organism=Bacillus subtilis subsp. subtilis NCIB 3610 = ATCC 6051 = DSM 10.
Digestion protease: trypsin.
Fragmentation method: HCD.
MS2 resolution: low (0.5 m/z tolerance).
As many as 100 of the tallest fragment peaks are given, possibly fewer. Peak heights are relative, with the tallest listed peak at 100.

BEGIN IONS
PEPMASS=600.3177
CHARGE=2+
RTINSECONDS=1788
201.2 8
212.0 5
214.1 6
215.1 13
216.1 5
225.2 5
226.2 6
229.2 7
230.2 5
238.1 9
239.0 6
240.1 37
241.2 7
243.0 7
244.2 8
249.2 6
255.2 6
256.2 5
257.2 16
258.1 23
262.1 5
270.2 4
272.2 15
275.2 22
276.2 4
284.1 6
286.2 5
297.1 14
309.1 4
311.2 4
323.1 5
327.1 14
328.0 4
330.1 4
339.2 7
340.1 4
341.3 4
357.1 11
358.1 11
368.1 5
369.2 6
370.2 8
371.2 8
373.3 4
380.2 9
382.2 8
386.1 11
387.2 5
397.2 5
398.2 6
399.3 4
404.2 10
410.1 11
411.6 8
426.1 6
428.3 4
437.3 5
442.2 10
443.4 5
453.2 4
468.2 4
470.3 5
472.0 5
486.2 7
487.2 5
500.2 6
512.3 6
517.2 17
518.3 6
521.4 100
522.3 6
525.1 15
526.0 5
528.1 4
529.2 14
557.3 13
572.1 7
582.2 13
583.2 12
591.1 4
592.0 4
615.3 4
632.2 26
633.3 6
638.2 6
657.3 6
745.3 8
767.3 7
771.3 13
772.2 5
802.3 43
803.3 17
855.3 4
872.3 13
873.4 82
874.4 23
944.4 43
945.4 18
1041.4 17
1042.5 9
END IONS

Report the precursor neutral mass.
1198.621 Da. Working: subtract the proton mass 1.00728 from the m/z, then multiply by 2.

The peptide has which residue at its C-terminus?
Lysine, symbol K.

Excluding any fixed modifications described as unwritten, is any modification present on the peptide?
Negative.

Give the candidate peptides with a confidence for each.
GTPAAGIDLEQK
Estimated probability: 99%

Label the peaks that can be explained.
b3-H2O+ = 238.1, y2-NH3+ = 258.1, y2+ = 275.2, b4-H2O+ = 309.1, b4+ = 327.1, b5-H2O+ = 380.2, y3-H2O+ = 386.1, b5+ = 398.2, y3+ = 404.2, y4+ = 517.2, y4+ M+1 = 518.3, y10++ = 521.4, y5+ = 632.2, y5+ M+1 = 633.3, y6+ = 745.3, y7+ = 802.3, y7+ M+1 = 803.3, y8-H2O+ = 855.3, y8+ = 873.4, y8+ M+1 = 874.4, y9+ = 944.4, y9+ M+1 = 945.4, y10+ = 1041.4, y10+ M+1 = 1042.5

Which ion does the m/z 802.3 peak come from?
The peak at m/z 802.3 comes from y7+, that is, the last 7 residues (GIDLEQK), charge 1+.

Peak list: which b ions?
b4 and b5.

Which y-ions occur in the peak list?
y2, y3, y4, y5, y6, y7, y8, y9 and y10.